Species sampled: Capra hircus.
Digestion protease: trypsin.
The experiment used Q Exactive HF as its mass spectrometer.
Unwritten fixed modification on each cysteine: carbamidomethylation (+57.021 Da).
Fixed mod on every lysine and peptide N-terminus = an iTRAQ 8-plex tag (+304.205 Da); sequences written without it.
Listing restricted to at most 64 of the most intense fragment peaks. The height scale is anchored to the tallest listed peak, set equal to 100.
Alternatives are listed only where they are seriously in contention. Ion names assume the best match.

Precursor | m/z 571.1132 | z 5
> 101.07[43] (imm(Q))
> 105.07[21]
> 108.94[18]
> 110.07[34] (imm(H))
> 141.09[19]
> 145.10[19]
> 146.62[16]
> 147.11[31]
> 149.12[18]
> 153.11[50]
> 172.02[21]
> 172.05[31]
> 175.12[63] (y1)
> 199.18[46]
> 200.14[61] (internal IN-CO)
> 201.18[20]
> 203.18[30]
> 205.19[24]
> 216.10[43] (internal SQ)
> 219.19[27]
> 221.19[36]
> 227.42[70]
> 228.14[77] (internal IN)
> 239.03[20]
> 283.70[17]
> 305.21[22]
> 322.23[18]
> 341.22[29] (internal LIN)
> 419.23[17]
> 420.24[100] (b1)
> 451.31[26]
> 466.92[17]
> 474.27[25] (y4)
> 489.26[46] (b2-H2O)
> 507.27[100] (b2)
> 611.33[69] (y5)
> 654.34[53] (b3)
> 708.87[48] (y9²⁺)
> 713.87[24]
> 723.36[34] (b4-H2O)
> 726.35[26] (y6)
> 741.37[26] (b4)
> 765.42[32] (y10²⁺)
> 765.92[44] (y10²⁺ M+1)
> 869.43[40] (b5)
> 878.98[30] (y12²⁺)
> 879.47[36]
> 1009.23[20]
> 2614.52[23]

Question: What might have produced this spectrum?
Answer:
1. DSFSQLINLLEEKDHEAVR (99%)

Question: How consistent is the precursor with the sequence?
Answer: The deviation from the calculated m/z of 571.1140 is -1.4 ppm.

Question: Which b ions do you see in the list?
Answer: b1, b2, b3, b4 and b5.

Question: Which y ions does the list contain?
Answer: y1, y4, y5, y6, y9, y10 and y12.

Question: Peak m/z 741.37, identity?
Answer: m/z 741.37, ion b4, the first 4 residues (DSFS), charge 1+.